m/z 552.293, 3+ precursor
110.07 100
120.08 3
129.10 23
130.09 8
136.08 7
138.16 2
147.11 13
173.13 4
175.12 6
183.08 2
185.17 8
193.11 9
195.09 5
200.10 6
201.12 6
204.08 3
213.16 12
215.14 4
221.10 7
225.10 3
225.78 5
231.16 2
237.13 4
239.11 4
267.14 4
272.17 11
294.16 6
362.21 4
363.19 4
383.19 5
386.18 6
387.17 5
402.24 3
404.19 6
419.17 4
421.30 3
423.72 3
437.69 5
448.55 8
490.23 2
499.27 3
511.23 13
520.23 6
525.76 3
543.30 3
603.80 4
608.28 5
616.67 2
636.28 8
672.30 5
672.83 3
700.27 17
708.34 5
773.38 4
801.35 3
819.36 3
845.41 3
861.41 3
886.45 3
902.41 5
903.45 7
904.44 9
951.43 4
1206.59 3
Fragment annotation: y1 147.11; y3 362.21; y4 499.27; y6++ 383.19; y8 951.43; y9++ 525.76; y11 1206.59; y11++ 603.80; y12+++ 448.55; b2 213.16; y1-H2O 129.10; y1-NH3 130.09; a2 185.17; internal VHG 294.16; immonium H 110.07
Possible sequences: {"VLVHGVVADEHHSQK": "99%"}
Molecular formula: C72H115N23O22
Intensity explained: 45%
Bond coverage: 9 of 14
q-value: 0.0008
Order taken from the database: V1-L2, G5-V6, A8-D9, E10-H11, S13-Q14

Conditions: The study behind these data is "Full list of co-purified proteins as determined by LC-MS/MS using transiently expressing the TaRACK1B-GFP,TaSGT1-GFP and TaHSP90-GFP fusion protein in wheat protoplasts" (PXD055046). Biological source: Triticum aestivum. Experimental condition: material: protoplasts; genotype: transient expression of TaSGT1-GFP; treatment: bait TaSGT1-GFP; time: 16 h after transfection; extract: immunoprecipitation eluate. Proteolysis was carried out with trypsin. MS/MS fragmentation: HCD.